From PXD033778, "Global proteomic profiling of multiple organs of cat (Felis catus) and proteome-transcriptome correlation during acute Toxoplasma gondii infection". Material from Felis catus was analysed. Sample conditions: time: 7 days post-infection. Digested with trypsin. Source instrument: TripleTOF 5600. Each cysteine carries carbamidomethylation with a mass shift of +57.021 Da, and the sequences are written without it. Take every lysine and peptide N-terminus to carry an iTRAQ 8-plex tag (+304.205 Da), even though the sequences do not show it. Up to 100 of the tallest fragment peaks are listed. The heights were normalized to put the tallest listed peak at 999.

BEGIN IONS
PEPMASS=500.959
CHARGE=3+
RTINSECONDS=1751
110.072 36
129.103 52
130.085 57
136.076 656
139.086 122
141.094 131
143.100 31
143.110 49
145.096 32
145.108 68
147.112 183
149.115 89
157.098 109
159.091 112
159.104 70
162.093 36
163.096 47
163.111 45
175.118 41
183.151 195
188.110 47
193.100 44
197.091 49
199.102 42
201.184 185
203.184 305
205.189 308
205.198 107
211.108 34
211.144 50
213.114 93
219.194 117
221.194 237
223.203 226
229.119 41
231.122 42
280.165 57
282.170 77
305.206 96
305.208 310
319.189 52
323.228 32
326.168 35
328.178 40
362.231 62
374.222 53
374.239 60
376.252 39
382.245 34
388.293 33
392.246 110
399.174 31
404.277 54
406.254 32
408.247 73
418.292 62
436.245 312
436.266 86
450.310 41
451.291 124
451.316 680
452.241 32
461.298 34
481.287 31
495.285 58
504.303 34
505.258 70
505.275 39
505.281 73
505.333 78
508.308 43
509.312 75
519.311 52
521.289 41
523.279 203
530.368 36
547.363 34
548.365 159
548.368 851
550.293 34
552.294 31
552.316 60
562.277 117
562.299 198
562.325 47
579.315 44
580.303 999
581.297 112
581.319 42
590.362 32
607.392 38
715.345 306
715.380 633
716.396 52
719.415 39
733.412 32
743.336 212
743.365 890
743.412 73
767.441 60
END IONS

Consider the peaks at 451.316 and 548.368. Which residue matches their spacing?
The gap comes to 97.052. The residue that fits is proline (P), residue mass 97.053.

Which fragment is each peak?
y1: 451.32
y2: 548.37
b2: 523.28
b3: 580.30
b4: 743.37
y6-NH3++: 481.29
b2-H2O: 505.28
p-NH3+++: 495.29
imm. Y: 136.08

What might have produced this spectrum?
* MSGYPLPK	0.99